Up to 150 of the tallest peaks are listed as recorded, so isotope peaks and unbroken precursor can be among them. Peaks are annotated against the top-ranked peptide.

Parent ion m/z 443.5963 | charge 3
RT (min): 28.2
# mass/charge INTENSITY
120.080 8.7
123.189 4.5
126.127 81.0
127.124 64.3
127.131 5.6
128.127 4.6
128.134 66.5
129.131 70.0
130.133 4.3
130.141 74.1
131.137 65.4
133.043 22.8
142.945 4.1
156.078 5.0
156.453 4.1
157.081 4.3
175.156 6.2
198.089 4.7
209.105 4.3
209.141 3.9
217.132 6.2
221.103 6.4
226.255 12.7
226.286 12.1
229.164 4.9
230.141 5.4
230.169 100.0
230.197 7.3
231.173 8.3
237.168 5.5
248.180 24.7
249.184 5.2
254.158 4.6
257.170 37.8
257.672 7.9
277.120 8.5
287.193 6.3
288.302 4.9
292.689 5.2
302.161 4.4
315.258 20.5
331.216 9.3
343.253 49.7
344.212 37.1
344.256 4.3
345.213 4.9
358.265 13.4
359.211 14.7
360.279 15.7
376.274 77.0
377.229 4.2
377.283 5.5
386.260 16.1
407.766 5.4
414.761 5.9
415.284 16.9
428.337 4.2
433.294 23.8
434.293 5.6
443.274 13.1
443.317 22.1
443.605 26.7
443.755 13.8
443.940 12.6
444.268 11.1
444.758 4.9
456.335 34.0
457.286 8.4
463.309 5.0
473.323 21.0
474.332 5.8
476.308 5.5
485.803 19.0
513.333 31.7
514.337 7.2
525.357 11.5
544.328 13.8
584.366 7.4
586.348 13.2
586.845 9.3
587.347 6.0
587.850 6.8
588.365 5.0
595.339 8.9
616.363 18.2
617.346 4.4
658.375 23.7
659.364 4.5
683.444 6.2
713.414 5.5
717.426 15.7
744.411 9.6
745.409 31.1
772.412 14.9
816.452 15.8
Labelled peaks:
376.274,y1 +K(tmt)
513.333,y2 +H
257.170,y2++
584.366,y3 +A
292.689,y3++
713.414,y4 +E
343.253,b1 +(tmt)-I
456.335,b2 +I
616.363,b3 +C(cam)
745.409,b4 +E
816.452,b5 +A
358.265,y1-H2O
315.258,a1
428.337,a2
133.043,imm(C(cam))
230.169,intact tag
126.127,tag reporter
127.124,tag reporter
127.131,tag reporter
128.127,tag reporter
128.134,tag reporter
129.131,tag reporter
130.133,tag reporter
130.141,tag reporter
131.137,tag reporter
231.173,intact tag 13C
257.672,y2++ 13C
344.256,b1 13C
514.337,y2 13C
Candidate: (tmt)-IIC(cam)EAHK(tmt) (confidence 99%)
Formula: C53[13C]8H103N13[15N]2O15S
Theoretical neutral mass: 1327.7688 Da
Precursor error: -1.3 ppm
Share of listed intensity explained: 59%
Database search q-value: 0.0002
Observed mass: 1327.767 Da
Residues the ladder does not order: none

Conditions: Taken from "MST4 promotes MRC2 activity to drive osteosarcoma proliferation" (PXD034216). The sample derives from Homo sapiens. Conditions of this sample: strain: SaOS-2; material: osteosarcoma cells; tmt mix: MST4 overexpression and empty vector control, three replicates each. Cleavage enzyme: trypsin. The fragmentation method was HCD, and the measurements were made on Orbitrap Fusion.